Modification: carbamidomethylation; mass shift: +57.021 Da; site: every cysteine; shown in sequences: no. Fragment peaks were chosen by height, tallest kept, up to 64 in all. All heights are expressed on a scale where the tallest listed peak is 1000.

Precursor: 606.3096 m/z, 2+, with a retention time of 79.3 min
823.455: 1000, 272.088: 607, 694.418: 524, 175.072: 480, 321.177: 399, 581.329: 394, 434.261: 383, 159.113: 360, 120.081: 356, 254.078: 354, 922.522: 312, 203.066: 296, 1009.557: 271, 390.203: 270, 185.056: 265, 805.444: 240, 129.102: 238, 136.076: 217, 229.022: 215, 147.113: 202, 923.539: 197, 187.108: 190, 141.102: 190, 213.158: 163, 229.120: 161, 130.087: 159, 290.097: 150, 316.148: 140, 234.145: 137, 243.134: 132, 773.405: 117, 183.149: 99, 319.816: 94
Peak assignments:
147.113  y(1)
234.145  y(2)
321.177  y(3)
434.261  y(4)
581.329  y(5)
694.418  y(6)
823.455  y(7)
922.522  y(8)
1009.557  y(9)
203.066  b(2)
290.097  b(3)
129.102  y(1)-H2O
130.087  y(1)-NH3
805.444  y(7)-H2O
185.056  b(2)-H2O
272.088  b(3)-H2O
175.072  a(2)
159.113  int SV-CO
187.108  int SV
229.120  int VE
243.134  int EL
316.148  int SVE
390.203  int ELF
120.081  Imm-F
Potential peptides: {"DSSVELFLSSK": "99%"}
Mods: none
Monoisotopic mass: 1210.6081 Da
Precursor mass error: -2.9 ppm
Bonds covered: 9 of 10
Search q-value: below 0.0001
Protein match: RNA-binding protein 12B (RBM12B, Q8IXT5)
Location: 66-76
Taxon: Homo sapiens

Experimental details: The sample analysed here came from Homo sapiens. Conditions of this sample: material: frontal cortex; clinical group: Alzheimer's disease. The peptides result from digestion with trypsin. Mass spectrometer: Orbitrap Eclipse. Fragmentation method: HCD.